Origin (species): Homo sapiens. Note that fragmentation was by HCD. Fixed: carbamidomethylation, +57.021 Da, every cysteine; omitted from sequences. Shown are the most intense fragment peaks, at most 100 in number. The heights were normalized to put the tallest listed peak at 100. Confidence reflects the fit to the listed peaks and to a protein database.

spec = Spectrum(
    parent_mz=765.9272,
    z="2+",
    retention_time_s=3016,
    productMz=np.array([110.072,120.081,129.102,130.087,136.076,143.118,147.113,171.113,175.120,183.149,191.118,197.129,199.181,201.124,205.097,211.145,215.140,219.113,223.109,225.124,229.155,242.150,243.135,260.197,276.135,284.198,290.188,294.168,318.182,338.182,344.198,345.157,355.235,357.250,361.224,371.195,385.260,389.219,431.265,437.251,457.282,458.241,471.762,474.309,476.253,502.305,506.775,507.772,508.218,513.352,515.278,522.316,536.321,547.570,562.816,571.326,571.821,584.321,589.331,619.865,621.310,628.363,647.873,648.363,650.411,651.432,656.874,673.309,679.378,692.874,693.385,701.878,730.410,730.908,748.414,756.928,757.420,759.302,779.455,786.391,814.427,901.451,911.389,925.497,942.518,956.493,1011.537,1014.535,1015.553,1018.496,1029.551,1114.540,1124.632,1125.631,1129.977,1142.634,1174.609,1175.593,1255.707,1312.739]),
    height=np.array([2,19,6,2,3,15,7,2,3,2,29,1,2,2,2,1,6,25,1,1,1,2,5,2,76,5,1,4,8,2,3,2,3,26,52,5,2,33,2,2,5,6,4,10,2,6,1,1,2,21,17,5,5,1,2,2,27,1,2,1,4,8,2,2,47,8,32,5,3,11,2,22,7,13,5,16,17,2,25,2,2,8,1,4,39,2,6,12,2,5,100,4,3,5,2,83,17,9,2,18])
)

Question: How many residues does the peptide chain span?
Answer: It has 13 residues.

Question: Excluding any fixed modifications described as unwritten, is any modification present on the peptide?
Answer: No modifications to list.

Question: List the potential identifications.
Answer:
1. AFGILSYEHRPLK (99%)

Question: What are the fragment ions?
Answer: {"y8": 1029.551, "y9": 1142.634, "b3": 276.135, "a4": 361.224, "y5": 650.411, "y7": 942.518, "b4": 389.219, "y11^2": 656.874, "a2": 191.118, "y9^2": 571.821, "y3": 357.250, "b2": 219.113, "y6": 779.455, "y4": 513.352, "immonium F": 120.081, "y11": 1312.739, "y8^2": 515.278, "precursor-17^2": 757.420, "b10": 1174.609, "precursor-18^2": 756.928, "GI-28 internal": 143.118, "b12^2": 692.874, "a5": 474.309, "y10^2": 628.363, "FGI internal": 318.182, "y12^2": 730.410, "y1": 147.113, "b5": 502.305, "y8-18": 1011.537, "y1-18": 129.102, "GIL internal": 284.198, "b9": 1018.496, "y7-17": 925.497, "y7^2": 471.762, "HR internal": 294.168, "immonium Y": 136.076, "y9-18": 1124.632, "PL-28 internal": 183.149, "FGIL internal": 431.265, "y11-17^2": 648.363, "GI internal": 171.113, "y9-18^2": 562.816, "y11-18^2": 647.873, "y2": 260.197, "y1-17": 130.087, "b6-18": 571.326, "LS internal": 201.124, "b6": 589.331, "FG internal": 205.097, "immonium H": 110.072, "PL internal": 211.145}

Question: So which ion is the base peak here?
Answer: It is y8 at m/z 1029.551: the last 8 residues (SYEHRPLK), charge 1+.

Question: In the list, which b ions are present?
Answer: b2, b3, b4, b5, b6, b9, b10 and b12.